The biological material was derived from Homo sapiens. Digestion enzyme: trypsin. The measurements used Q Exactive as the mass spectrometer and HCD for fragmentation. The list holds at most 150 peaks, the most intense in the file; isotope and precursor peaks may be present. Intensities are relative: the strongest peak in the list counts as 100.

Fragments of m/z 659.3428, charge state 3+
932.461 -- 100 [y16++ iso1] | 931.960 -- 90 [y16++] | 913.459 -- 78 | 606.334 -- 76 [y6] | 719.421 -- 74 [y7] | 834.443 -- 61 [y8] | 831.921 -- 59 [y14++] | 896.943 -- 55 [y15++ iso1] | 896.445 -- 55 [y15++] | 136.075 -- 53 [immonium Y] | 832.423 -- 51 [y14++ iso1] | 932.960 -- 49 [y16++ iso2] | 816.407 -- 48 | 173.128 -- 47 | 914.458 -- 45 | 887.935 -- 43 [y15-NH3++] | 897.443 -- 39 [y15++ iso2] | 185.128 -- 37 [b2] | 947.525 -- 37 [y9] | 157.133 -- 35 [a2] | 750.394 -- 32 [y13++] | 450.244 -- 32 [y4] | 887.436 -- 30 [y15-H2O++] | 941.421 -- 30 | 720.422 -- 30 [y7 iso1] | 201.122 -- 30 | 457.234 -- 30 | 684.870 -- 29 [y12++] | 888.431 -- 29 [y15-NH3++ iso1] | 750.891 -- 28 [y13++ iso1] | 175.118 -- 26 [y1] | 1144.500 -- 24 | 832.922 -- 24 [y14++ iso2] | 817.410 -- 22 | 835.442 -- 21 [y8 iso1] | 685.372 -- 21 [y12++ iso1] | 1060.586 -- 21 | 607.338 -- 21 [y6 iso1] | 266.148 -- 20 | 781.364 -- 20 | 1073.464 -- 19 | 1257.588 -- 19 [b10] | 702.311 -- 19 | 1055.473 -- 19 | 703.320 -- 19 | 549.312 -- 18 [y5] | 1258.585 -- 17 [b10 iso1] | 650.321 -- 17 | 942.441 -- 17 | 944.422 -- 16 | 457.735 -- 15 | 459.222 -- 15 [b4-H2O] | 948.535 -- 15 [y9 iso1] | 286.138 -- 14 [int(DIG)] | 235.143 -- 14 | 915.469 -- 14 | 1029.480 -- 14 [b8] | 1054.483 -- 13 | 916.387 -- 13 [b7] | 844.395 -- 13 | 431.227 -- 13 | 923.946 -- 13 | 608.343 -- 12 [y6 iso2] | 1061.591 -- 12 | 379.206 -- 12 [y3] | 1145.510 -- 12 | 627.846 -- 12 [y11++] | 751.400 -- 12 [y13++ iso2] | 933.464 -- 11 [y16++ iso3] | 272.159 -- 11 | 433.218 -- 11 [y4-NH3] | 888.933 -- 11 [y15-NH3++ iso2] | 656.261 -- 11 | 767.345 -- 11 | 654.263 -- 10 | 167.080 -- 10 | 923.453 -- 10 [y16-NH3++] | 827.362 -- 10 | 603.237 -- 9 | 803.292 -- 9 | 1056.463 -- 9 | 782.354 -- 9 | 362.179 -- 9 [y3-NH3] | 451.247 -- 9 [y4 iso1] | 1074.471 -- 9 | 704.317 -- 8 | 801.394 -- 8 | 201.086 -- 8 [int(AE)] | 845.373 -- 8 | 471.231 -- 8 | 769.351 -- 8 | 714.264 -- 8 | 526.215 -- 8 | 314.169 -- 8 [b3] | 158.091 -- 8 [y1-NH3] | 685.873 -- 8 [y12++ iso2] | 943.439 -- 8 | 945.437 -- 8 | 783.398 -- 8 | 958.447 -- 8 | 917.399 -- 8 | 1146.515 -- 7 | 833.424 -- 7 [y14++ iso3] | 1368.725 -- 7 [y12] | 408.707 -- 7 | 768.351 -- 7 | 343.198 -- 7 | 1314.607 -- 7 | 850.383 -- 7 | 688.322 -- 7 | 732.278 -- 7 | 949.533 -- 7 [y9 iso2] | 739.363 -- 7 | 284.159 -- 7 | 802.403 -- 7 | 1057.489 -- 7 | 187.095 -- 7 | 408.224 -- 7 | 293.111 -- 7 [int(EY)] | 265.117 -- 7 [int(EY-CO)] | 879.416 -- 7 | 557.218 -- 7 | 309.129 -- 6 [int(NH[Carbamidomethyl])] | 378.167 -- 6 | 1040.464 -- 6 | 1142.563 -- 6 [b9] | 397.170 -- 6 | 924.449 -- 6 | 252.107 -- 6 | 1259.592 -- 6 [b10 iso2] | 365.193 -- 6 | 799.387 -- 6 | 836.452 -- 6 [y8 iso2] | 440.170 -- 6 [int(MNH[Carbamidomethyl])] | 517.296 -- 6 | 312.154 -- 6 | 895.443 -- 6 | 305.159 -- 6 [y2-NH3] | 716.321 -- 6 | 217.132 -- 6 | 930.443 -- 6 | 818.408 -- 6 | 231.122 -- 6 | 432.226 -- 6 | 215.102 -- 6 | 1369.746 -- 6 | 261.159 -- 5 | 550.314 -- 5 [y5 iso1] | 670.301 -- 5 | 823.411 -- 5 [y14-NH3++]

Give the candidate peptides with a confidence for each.
* IAEYMNH[Carbamidomethyl]LIDIGVAGFR, 90%

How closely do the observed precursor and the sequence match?
By calculation the m/z is 659.3401, which means an error of +4.0 ppm.

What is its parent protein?
Pancreatic alpha-amylase (AMY2A, P04746), residues 194 to 210 (not unique: other genes encoding it, 2).

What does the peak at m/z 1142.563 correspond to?
At m/z 1142.563: b9, corresponding to the first 9 residues (IAEYMNHLI), charge 1+.